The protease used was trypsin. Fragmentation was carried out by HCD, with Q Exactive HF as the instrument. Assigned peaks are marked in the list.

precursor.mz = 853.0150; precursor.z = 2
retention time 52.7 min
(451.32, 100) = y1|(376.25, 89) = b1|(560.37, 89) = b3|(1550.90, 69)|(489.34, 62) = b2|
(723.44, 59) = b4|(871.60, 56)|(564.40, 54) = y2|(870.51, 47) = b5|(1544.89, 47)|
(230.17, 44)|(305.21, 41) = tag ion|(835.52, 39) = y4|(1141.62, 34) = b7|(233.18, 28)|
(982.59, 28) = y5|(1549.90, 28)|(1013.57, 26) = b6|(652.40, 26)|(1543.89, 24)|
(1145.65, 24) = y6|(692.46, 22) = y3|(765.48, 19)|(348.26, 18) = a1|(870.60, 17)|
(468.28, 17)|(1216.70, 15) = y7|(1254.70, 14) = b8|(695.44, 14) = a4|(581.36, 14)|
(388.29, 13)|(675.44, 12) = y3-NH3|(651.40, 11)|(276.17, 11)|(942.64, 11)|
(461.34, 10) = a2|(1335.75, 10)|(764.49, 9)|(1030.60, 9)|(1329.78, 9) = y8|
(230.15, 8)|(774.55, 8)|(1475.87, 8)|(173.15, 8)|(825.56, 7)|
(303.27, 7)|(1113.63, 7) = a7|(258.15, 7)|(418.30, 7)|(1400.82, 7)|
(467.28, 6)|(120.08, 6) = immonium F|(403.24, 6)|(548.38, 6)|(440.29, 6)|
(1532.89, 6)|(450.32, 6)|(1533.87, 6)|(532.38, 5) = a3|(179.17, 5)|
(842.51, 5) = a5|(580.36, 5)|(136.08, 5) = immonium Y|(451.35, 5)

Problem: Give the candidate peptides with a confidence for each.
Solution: (tmtpro)-ALAYFE(me)QLK(tmtpro) (90%)

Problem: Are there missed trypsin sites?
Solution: Missed cleavages: none.

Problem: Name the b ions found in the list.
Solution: b1, b2, b3, b4, b5, b6, b7 and b8.

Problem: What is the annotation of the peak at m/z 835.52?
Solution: Ion y4 is the peak at m/z 835.52: the last 4 residues (EQLK), charge 1+.